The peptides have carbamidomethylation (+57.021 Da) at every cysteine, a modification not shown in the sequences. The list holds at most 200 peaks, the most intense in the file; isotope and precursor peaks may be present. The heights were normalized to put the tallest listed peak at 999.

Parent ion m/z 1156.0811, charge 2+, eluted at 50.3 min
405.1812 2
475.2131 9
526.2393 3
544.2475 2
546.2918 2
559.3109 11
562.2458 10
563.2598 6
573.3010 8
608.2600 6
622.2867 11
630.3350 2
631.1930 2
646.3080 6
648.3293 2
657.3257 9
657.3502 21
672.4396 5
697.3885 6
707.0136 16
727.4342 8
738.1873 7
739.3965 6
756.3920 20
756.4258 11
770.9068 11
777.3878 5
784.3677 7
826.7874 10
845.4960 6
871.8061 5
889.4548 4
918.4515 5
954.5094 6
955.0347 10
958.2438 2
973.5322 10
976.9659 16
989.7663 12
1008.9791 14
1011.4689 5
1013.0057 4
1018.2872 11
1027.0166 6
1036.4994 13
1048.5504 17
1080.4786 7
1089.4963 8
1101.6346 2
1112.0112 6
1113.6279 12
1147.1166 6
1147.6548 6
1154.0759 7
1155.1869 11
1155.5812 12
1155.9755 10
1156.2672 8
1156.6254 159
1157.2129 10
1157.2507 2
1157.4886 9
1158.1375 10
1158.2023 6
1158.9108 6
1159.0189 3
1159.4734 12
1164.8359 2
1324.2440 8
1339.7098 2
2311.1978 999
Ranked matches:
  SQTSASLVDFSSKEGDIEAVLK (0.60)
  something else (0.40)
Measured neutral mass: 2310.148 Da
Peak identities: 475.2131 -> b5 | 562.2458 -> b6 | 657.3257 -> b7-H2O | 672.4396 -> y6 | 756.3920 -> b8-H2O | 954.5094 -> y18^2 | 973.5322 -> y9 | 976.9659 -> b19^2 | 1036.4994 -> b10 | 1048.5504 -> y20^2 | 1101.6346 -> y10

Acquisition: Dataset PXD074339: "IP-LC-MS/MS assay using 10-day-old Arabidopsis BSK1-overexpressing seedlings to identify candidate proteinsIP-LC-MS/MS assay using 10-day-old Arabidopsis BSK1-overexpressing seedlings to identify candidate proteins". Material from Arabidopsis thaliana was analysed. Sample conditions: material: seedlings; time: 10 days; extract: anti-GFP immunoprecipitation. Proteolysis was carried out with trypsin. The measurements used timsTOF Pro as the mass spectrometer and CID for fragmentation.